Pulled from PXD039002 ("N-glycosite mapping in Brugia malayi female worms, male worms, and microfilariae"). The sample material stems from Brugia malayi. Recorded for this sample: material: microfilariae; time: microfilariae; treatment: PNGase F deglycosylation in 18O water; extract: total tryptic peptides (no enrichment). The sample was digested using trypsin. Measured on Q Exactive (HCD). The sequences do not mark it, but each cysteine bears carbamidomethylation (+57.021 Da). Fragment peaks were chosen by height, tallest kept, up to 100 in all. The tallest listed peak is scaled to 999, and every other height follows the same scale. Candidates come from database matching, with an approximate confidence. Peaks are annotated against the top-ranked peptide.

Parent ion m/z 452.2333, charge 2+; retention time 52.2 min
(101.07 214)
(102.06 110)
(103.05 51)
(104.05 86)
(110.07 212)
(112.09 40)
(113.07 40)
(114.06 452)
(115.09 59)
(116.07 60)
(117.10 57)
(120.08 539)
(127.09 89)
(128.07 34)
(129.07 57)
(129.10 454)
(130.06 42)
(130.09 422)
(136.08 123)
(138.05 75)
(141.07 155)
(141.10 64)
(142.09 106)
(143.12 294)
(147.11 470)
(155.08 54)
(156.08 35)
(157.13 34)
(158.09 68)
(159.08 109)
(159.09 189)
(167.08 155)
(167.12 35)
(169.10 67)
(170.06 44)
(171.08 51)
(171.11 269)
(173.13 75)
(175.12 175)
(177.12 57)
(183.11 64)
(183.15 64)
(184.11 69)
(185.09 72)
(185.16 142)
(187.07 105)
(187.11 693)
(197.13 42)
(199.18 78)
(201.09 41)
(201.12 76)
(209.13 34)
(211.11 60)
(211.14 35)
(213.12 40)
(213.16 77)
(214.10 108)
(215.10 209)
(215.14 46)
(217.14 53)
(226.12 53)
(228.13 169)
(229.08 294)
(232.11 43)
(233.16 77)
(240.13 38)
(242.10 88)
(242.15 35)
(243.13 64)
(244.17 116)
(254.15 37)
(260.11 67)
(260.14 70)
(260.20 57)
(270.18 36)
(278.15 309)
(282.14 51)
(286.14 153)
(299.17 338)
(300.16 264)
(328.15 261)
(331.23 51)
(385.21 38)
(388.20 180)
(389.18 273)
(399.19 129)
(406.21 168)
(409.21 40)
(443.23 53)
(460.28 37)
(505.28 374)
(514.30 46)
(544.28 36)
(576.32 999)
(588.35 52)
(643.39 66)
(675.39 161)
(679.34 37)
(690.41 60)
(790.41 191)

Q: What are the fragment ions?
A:
147.11  y1 +K
278.15  y2 +M
406.21  y3 +Q
505.28  y4 +V
576.32  y5 +A
675.39  y6 +V
790.41  y7 +D
114.06  b1 +[Acetyl]-A
229.08  b2 +D
328.15  b3 +V
399.19  b4 +A
129.10  y1-H2O
130.09  y1-NH3
260.14  y2-H2O
388.20  y3-H2O
389.18  y3-NH3
201.09  a2
300.16  a3
443.23  precursor-H2O²⁺
270.18  VAV internal
286.14  DVA internal
299.17  AVQ internal
385.21  DVAV internal
101.07  immonium Q
104.05  immonium M

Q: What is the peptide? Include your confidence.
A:
1) [Acetyl]-ADVAVQMK (firm)